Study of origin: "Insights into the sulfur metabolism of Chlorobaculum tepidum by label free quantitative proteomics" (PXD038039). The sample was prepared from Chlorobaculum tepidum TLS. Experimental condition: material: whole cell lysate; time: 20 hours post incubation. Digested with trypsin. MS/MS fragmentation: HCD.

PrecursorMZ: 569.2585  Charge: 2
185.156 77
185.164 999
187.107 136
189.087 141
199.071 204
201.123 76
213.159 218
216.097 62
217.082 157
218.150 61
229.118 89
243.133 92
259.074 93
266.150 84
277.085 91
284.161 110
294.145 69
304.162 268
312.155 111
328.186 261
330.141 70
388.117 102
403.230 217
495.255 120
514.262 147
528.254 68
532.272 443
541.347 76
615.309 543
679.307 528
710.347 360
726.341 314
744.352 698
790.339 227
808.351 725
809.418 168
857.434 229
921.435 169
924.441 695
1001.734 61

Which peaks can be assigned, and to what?
a2 189.087
b2-H2O 199.071
b2 217.082
y2 304.162
b3-H2O 312.155
y3 403.230
y4-H2O 514.262
y4 532.272
y5-CH4SO 615.309
y5 679.307
y6-CH4SO 744.352
y6-H2O 790.339
y6 808.351
y7-CH4SO 857.434
y7 921.435

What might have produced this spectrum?
ESIEM[Oxidation]EVER, 0.99
Probable second peptide in the scan: VIDVSQNYAK/2 at m/z 568.80, with b2 213.159, y2 218.150, b3 328.186, y4 495.255, y6 710.347, y7 809.418, y8 924.441